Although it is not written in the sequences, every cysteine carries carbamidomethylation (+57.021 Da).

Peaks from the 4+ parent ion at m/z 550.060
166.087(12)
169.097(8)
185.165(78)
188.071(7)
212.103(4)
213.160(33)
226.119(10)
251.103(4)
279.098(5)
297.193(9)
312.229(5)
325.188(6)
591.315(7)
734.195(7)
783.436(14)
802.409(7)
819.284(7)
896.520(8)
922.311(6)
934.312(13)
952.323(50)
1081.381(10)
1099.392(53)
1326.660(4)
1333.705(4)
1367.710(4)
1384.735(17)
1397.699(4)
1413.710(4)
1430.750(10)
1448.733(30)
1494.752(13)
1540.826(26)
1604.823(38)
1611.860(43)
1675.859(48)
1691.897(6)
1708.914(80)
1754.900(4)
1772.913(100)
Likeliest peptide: VIVIPAGVPRKPGM[Oxidation]TRDDLF
Confidence: fairly high, 90%
Calculated monoisotopic mass: 2196.2089 Da
Bonds covered: 7 of 19
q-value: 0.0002
From protein: Malate dehydrogenase, mitochondrial (mdh-2, O02640)
Position in protein: 99-118
Neutral mass: 2196.211 Da
Specificity: one end was not made by the enzyme
Residues whose order the peaks leave open: V1-I2, G7-V8, P9-L19
Peak annotations: 166.087 -> y1 | 169.097 -> int PA | 185.165 -> a2 | 213.160 -> b2 | 226.119 -> int PAG | 312.229 -> b3 | 325.188 -> int PAGV | 1384.735 -> y12-CH4SO | 1448.733 -> y12 | 1540.826 -> y14-CH4SO | 1604.823 -> y14 | 1611.860 -> y15-CH4SO | 1675.859 -> y15 | 1708.914 -> y16-CH4SO | 1754.900 -> y16-H2O | 1772.913 -> y16

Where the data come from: The sample analysed here came from Caenorhabditis elegans. Digestion was done with chymotrypsin.